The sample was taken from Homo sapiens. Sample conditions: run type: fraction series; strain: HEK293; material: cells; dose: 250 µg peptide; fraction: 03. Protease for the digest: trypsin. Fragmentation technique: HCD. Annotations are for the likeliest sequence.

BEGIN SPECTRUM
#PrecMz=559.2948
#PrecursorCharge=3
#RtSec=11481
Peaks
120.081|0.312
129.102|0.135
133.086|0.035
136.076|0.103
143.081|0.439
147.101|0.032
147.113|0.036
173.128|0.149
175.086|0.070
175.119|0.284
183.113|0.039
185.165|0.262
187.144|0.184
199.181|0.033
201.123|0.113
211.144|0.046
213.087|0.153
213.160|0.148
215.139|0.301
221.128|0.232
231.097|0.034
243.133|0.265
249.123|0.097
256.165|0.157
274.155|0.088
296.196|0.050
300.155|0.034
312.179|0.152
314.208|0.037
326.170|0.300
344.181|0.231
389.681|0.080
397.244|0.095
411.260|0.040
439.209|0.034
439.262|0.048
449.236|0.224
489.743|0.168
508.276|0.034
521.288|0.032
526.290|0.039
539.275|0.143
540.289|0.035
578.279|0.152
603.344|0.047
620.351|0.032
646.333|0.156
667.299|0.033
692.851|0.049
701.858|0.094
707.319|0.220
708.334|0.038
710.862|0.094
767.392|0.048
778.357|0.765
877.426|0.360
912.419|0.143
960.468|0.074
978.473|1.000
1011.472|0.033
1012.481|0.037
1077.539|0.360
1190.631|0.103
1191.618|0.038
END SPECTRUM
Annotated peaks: 143.081: b1; 173.128: internal VT-28; 175.119: y1; 183.113: internal VT-18; 185.165: internal LV-28; 187.144: internal TL-28; 201.123: internal VT; 213.087: internal ET-18; 213.160: internal LV; 215.139: internal TL; 231.097: internal ET; 243.133: internal LE; 256.165: b2; 296.196: internal TLV-18; 300.155: internal VAE; 312.179: y2; 314.208: internal TLV; 326.170: internal LET-18; 344.181: internal LET; 389.681: y6^2; 449.236: y3; 489.743: y8^2; 539.275: y9^2; 578.279: y4; 646.333: y11^2; 701.858: y12-18^2; 707.319: y5; 710.862: y12^2; 778.357: y6; 877.426: y7; 960.468: y8-18; 978.473: y8; 1077.539: y9; 1190.631: y10
Likeliest peptide: [Carbamyl]-VLETLVTVAEEHHR
Conf.: 0.99
Calculated mass: 1674.8689 Da
Mass error: -3.8 ppm
Explained intensity: 78%
Protein: HEAT repeat-containing protein 5A (HEATR5A, Q86XA9)
Location: 1926-1939
Protein's organism: Homo sapiens
Order taken from the database: none